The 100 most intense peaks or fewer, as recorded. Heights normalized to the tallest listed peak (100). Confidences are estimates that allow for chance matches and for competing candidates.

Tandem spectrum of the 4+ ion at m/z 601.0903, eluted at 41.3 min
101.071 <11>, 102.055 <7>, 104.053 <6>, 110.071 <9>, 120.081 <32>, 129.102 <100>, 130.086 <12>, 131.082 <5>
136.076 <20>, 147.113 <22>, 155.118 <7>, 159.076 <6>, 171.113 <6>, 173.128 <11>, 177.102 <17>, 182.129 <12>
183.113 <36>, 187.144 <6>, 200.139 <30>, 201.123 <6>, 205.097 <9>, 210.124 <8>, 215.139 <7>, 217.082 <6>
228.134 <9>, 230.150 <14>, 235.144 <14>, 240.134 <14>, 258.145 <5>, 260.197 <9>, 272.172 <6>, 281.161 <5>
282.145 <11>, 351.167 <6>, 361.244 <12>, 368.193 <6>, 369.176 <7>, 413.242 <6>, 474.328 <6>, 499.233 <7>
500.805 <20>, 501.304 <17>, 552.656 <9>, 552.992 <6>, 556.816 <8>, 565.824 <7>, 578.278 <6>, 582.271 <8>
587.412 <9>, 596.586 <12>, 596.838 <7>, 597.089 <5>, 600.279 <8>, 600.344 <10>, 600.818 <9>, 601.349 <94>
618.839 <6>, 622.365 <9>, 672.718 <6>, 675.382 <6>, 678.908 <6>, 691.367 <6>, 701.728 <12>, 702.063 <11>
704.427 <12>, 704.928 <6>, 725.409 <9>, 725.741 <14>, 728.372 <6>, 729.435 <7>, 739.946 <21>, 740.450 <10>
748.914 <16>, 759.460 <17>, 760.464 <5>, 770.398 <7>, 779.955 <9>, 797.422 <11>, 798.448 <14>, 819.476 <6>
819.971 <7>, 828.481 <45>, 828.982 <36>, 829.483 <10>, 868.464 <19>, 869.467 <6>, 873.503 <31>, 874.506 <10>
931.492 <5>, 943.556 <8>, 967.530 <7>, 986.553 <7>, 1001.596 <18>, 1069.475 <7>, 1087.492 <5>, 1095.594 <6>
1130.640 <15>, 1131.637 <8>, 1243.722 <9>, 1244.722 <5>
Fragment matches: y1+ = 147.113, y2+ = 260.197, y3+ = 361.244, y4+ = 474.328, y5+ = 587.412, y7+ = 759.460, y8+ = 873.503, y9+ = 1001.596, y10+ = 1130.640, y10++ = 565.824, y11+ = 1243.722, y11++ = 622.365, y12++ = 678.908, y13++ = 729.435, y14++ = 779.955, y15++ = 828.481, y15+++ = 552.656, y18+++ = 672.718, y19+++ = 701.728, y20+++ = 725.409, b2+ = 228.134, y1-H2O+ = 129.102, y1-NH3+ = 130.086, y10-H2O++ = 556.816, y15-H2O++ = 819.476, y15-NH3++ = 819.971, b2-H2O+ = 210.124, b3-H2O+ = 281.161, b3-NH3+ = 282.145, b4-H2O+ = 368.193, b4-NH3+ = 369.176, b5-H2O+ = 499.233, b7-H2O+ = 728.372, a1+ = 101.071, a2+ = 200.139, prec-H2O++++ = 596.586, prec-NH3++++ = 596.838, internal AS-CO = 131.082, internal AS = 159.076, internal VA = 171.113, internal TI-CO = 187.144, internal TI = 215.139, internal TK = 230.150, internal EK-H2O = 240.134, internal EK = 258.145, internal PTTI = 413.242, immonium E = 102.055, immonium M = 104.053, y15+++ iso1 = 552.992, prec-NH3++++ iso1 = 597.089, y19+++ iso1 = 702.063, y20+++ iso1 = 725.741, y7+ iso1 = 760.464, y15++ iso1 = 828.982, y15++ iso2 = 829.483, y8+ iso1 = 874.506, y10+ iso1 = 1131.637, y11+ iso1 = 1244.722
Potential peptides:
* QVASMTKPTTIIEKNGDILTLK [very strong, 99%]
PTMs: none
Intensity explained: 57%
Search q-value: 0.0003
Source protein: Fatty acid-binding protein, heart (FABP3, P05413)
Residues: 32-53
Organism: Homo sapiens
Measured neutral mass: 2400.332 Da
Order not shown by the fragments: Q1-V2, M5-K7, G16-D17

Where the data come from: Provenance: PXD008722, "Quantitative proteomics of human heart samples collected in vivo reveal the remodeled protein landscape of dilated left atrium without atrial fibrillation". The biological material was derived from Homo sapiens. Recorded for this sample: material: right atrium biopsy; clinical group: mitral valve regurgitation; fraction: 5. The protein sample was treated with trypsin for digestion. MS2 spectra: HCD, acquired on Q Exactive.